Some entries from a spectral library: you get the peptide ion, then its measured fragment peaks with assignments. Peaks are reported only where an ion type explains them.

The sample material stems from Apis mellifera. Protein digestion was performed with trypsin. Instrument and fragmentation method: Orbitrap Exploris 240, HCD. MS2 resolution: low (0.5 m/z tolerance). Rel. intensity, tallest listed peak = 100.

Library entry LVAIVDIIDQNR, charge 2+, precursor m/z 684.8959
(157.3) 25.98 <y1-H2O>
(175.2) 11.79 <y1>
(185.2) 100.00 <a2>
(213.2) 93.41 <b2>
(272.2) 5.51 <y2-NH3>
(284.3) 95.07 <b3>
(289.3) 4.27 <y2>
(369.3) 12.05 <a4>
(397.4) 11.35 <b4>
(398.3) 1.92 <b4 M+1>
(399.3) 12.02 <y3-H2O>
(417.3) 46.70 <y3>
(418.2) 7.57 <y3 M+1>
(515.3) 5.35 <y4-NH3>
(532.3) 18.82 <y4>
(533.3) 3.98 <y4 M+1>
(611.4) 3.10 <b6>
(645.4) 29.13 <y5>
(646.4) 7.30 <y5 M+1>
(758.5) 42.63 <y6>
(759.5) 14.49 <y6 M+1>
(856.5) 3.58 <y7-NH3>
(873.5) 57.42 <y7>
(874.5) 25.44 <y7 M+1>
(955.6) 2.50 <y8-NH3>
(972.6) 64.89 <y8>
(973.6) 33.94 <y8 M+1>
(1085.7) 19.21 <y9>
(1086.7) 9.48 <y9 M+1>
(1156.7) 37.11 <y10>
(1157.7) 25.24 <y10 M+1>
Probability correct: 0.99

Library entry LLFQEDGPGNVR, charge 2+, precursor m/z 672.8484
(120.1) 100.00 <immonium F>
(175.1) 37.50 <y1>
(199.2) 60.94 <a2>
(227.2) 48.78 <b2>
(274.2) 9.55 <y2>
(356.2) 10.13 <b3-H2O>
(371.3) 11.55 <y3-NH3>
(374.3) 9.12 <b3>
(428.3) 11.61 <y4-NH3>
(542.3) 13.67 <y5>
(581.3) 7.14 <y6-H2O>
(599.4) 71.78 <y6>
(600.4) 19.96 <y6 M+1>
(616.4) 14.43 <y11(2+)>
(714.4) 27.37 <y7>
(715.4) 15.88 <y7 M+1>
(843.5) 32.23 <y8>
(844.5) 22.41 <y8 M+1>
(971.5) 12.05 <y9>
(1118.6) 23.35 <y10>
Probability correct: 0.99

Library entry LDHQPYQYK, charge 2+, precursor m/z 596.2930
(110.1) 100.00 <immonium H>
(129.2) 57.48 <y1-H2O>
(136.2) 76.37 <immonium Y>
(147.2) 55.24 <y1>
(201.2) 8.95 <a2>
(229.2) 5.43 <b2>
(292.2) 32.57 <y2-H2O>
(310.3) 59.18 <y2>
(348.2) 28.79 <b3-H2O>
(366.3) 78.18 <b3>
(420.3) 16.43 <y3-H2O>
(438.3) 16.59 <y3>
(476.2) 17.66 <b4-H2O>
(494.3) 47.98 <b4>
(601.4) 10.38 <y4>
(681.4) 7.74 <y5-NH3>
(698.5) 64.93 <y5>
(754.5) 8.08 <b6>
(808.5) 7.72 <y6-H2O>
Probability correct: 0.99

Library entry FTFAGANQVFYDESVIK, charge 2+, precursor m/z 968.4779
(147.2) 25.46 <y1>
(221.2) 64.26 <a2>
(231.2) 100.00 <b2-H2O>
(243.2) 39.11 <y2-NH3>
(249.2) 62.11 <b2>
(260.3) 40.89 <y2>
(342.3) 21.37 <y3-NH3>
(359.3) 27.71 <y3>
(378.2) 61.52 <b3-H2O>
(396.2) 15.10 <b3>
(446.4) 32.23 <y4>
(524.3) 10.41 <b5>
(575.4) 28.56 <y5>
(595.4) 10.00 <b6>
(690.4) 20.58 <y6>
(691.4) 23.96 <b7-H2O>
(853.5) 20.40 <y7>
(1000.6) 27.34 <y8>
(1099.7) 12.08 <y9>
(1228.7) 10.46 <b11-H2O>
Probability correct: 0.99